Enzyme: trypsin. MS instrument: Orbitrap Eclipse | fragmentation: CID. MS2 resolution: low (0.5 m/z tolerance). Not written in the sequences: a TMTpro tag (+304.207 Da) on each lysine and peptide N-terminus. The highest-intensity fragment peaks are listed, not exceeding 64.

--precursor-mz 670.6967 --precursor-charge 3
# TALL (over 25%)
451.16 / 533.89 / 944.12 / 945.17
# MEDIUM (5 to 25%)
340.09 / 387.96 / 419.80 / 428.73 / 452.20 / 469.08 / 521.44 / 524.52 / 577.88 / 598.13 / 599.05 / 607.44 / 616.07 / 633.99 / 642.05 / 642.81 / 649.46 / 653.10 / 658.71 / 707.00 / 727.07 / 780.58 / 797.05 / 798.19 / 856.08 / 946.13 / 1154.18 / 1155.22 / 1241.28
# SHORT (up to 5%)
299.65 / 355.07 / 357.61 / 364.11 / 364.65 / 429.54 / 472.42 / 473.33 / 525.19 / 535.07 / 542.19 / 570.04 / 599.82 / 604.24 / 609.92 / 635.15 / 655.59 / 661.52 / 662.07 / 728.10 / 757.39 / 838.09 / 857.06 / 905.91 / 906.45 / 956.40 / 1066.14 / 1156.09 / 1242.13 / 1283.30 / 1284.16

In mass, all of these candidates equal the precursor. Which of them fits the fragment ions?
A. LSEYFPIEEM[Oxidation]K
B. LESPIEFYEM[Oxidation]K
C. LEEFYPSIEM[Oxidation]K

Option A. Count the b and y ions that match: 15 for A, 8 for B and 7 for C.

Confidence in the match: 99%
Fragment matches: {"y(1)": 451.16, "y(2)": 598.13, "y(3)": 727.07, "y(4)": 856.08, "y(4)++": 428.73, "y(6)": 1066.14, "y(6)++": 533.89, "y(7)++": 607.44, "b(3)": 633.99, "b(4)": 797.05, "b(5)": 944.12, "b(5)++": 472.42, "b(6)++": 521.44, "b(7)": 1154.18, "b(7)++": 577.88, "b(8)": 1283.30, "b(8)++": 642.05, "b(9)++": 707.00, "b(10)++": 780.58, "y(4)-H2O": 838.09, "b(3)-H2O": 616.07, "y(1) 13C": 452.20, "b(3) 13C": 635.15, "y(3) 13C": 728.10, "b(4) 13C": 798.19, "y(4) 13C": 857.06, "b(5) 13C": 945.17, "b(8) 13C": 1284.16}